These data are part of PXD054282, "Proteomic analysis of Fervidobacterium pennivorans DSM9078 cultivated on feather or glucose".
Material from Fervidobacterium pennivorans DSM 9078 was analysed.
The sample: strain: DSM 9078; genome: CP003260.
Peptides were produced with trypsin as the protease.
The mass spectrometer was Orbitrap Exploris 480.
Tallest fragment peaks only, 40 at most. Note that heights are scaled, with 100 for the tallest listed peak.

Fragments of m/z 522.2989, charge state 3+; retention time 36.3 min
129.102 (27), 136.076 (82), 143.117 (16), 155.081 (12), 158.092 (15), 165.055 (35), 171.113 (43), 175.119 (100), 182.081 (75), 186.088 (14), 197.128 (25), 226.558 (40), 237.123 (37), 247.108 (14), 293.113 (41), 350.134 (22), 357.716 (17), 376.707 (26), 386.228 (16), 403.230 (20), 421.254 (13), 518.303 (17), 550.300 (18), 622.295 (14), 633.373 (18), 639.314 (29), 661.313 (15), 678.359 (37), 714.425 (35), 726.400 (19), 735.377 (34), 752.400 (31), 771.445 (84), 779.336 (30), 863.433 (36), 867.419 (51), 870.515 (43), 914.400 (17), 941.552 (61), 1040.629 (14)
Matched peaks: 518.303 -> y4, 714.425 -> y6 +PV, 357.716 -> y6(2+), 771.445 -> y7 +G, 386.228 -> y7(2+), 870.515 -> y8 +V, 941.552 -> y9 +A, 1040.629 -> y10 +V, 633.373 -> y13(2+) +GPA, 726.400 -> y15(2+) +GE, 171.113 -> b2 +IG, 129.102 -> y1-18, 143.117 -> a2
Putative peptide: IGEGPAVAVGPVTNRK (99%)
Mods: none | Calculated mass: 1563.8733 Da | Backbone bonds with an ion: 9 of 15 | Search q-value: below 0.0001 | Organism: Fervidobacterium pennivorans | Residues whose order the peaks leave open: G4-A6, P11-V12, T13-K16